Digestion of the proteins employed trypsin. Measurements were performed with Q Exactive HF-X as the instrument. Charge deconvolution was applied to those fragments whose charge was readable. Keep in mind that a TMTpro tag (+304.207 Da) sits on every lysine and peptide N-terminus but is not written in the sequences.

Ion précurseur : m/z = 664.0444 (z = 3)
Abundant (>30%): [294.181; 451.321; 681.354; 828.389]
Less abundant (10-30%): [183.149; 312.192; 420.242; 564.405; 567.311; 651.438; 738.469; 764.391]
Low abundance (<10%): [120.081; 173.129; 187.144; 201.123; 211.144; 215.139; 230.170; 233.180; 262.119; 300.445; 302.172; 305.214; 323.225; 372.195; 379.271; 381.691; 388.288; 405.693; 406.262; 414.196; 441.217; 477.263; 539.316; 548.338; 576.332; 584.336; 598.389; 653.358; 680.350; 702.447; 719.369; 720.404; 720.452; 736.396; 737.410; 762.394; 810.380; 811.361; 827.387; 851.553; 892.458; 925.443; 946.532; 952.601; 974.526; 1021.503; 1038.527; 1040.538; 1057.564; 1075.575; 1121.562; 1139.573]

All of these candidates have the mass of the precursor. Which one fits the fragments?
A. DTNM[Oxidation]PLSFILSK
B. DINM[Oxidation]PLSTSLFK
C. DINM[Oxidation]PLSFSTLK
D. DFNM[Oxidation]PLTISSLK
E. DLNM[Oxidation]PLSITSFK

Answer: D (DFNM[Oxidation]PLTISSLK). b and y ions that find a matching peak: 3 for A, 3 for B, 3 for C, 13 for D and 3 for E.

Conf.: 99%
Peak identities:
828.389 → b4
681.354 → b3
451.321 → y1
294.181 → int. PLT-18
738.469 → y4
764.391 → b4-64
651.438 → y3
183.149 → int. PL-28
564.405 → y2
420.242 → b1
312.192 → int. PLT
567.311 → b2
811.361 → b4-17
952.601 → y6
851.553 → y5
211.144 → int. PL
187.144 → int. LT-28
215.139 → int. LT
120.081 → imm. F
305.214 → intact tag
653.358 → a3
1121.562 → b7-18
1139.573 → b7
173.129 → int. IS-28
1038.527 → b6
1075.575 → b7-64
539.316 → a2
720.452 → y4-18
201.123 → int. IS
262.119 → int. FN
974.526 → b6-64
302.172 → int. TIS
1021.503 → b6-17
925.443 → b5
810.380 → b4-18